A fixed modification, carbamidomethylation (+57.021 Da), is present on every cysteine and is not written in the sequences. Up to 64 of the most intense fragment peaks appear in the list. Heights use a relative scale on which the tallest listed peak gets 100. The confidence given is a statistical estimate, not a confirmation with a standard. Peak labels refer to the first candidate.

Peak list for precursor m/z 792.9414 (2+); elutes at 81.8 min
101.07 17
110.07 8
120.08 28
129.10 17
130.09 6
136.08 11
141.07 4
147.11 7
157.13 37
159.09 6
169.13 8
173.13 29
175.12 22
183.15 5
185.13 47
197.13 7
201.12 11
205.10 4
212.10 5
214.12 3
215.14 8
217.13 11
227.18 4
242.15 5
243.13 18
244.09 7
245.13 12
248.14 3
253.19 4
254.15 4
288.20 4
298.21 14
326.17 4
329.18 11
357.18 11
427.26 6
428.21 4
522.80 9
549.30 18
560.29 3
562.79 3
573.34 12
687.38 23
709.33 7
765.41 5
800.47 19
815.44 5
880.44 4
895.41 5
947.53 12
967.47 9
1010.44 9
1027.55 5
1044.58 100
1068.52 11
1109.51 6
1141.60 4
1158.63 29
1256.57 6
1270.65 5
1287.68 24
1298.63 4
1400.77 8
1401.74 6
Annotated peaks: 175.12 [y1], 288.20 [y2], 573.34 [y5], 687.38 [y6], 800.47 [y7], 947.53 [y8], 1044.58 [y9], 522.80 [y9++], 1158.63 [y10], 1287.68 [y11], 1400.77 [y12], 185.13 [b2], 298.21 [b3], 427.26 [b4], 1027.55 [y9-NH3], 1141.60 [y10-NH3], 1270.65 [y11-NH3], 157.13 [a2], 212.10 [internal-NP], 215.14 [internal-IE-CO], 217.13 [internal-PF-CO], 227.18 [internal-II], 243.13 [internal-IE], 244.09 [internal-EN], 245.13 [internal-PF], 357.18 [internal-IEN], 120.08 [immonium F]
Best hit: AIIENPFLNGEVIR (high)
Modified residues: none; Mass error: +0.7 ppm; Share of listed intensity explained: 63%; Species: Homo sapiens; Observed mass: 1583.868 Da; Order taken from the database: A1-I2, G10-V12

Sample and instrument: Biological source: Homo sapiens. The sample: material: liver tissue; method: LC-MS/MS, Q Exactive HF. Ions fragmented via HCD.